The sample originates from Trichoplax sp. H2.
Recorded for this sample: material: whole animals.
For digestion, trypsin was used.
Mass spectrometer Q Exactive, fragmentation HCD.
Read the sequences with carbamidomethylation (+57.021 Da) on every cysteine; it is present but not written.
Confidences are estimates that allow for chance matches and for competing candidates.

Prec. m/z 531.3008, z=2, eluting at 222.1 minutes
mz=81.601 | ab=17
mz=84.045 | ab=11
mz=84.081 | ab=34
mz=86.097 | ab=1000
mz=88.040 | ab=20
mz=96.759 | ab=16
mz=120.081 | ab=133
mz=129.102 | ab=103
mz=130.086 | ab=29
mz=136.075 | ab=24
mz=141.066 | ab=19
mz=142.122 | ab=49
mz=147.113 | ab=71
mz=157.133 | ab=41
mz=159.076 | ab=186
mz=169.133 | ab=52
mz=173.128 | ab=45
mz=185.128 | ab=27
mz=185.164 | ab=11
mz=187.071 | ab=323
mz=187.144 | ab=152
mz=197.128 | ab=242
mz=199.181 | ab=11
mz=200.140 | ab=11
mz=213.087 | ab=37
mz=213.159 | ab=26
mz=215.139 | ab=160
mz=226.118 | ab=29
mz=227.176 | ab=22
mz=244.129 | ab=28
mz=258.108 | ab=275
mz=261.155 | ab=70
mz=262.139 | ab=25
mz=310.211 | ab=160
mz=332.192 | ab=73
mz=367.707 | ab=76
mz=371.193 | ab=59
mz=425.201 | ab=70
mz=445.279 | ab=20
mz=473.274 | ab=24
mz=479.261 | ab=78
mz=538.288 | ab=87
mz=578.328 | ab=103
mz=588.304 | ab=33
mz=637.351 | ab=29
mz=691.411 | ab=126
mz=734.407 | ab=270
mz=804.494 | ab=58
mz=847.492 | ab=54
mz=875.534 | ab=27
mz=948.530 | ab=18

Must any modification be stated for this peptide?
None to report.

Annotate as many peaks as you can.
imm. K-NH3 (84.081), imm. L/I (86.097), a(1) (88.040), imm. F (120.081), y(1)-H2O (129.102), y(1)-NH3 (130.086), y(1) (147.113), internal-AL-CO (157.133), a(2) (159.076), internal-AL (185.128), internal-LV-CO (185.164), b(2) (187.071), internal-LL-CO (199.181), internal-LV (213.159), internal-LL (227.176), y(2)-NH3 (244.129), b(3) (258.108), y(2) (261.155), y(3) (332.192), b(4) (371.193), y(4) (479.261), y(5) (578.328), y(6) (691.411), y(7) (804.494), y(8) (875.534)

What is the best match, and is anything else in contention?
DAALLVFANK
Probability: 0.99

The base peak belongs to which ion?
mz=86.097; ion=imm. L/I; description=the immonium ion of leucine or isoleucine

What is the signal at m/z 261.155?
The m/z 261.155 peak is y(2), meaning the last 2 residues (NK), charge 1+.

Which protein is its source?
ADP-ribosylation factor (TRIADDRAFT_63238, B3RQZ1, Trichoplax adhaerens), residues 118 to 127.